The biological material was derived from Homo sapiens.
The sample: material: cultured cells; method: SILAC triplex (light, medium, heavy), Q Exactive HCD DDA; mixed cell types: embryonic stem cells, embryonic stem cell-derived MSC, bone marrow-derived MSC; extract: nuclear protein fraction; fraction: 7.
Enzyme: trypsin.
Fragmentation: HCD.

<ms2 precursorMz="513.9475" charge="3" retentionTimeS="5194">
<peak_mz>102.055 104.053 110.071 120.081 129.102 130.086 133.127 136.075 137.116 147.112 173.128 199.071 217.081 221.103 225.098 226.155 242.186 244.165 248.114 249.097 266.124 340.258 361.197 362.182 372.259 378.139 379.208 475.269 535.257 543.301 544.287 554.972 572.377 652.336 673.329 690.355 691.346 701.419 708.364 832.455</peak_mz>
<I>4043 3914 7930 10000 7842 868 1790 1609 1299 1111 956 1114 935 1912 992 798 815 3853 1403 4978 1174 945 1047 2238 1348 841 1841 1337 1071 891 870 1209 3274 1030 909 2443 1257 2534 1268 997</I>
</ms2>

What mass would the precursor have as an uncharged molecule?
The expression (m/z − 1.00728) × 3 evaluates to 1538.821 Da.

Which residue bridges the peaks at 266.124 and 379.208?
The distance between the peaks is 113.084, which fits the residue mass of leucine or isoleucine (L/I), 113.084.

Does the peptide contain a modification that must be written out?
Nope.

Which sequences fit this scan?
- QHLLSEMESLKPK - 0.90

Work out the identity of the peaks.
102.055	imm(E)
104.053	imm(M)
110.071	imm(H)
129.102	y1-H2O
130.086	y1-NH3
147.112	y1
199.071	int SE-H2O
217.081	int SE
226.155	y2-H2O
242.186	int LK
244.165	y2
248.114	b2-H2O
249.097	b2-NH3
266.124	b2
361.197	b3-H2O
362.182	b3-NH3
372.259	y3
379.208	b3
475.269	b4-NH3
572.377	y5
690.355	b6-H2O
701.419	y6
708.364	b6
832.455	y7

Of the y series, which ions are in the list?
y1, y2, y3, y5, y6 and y7.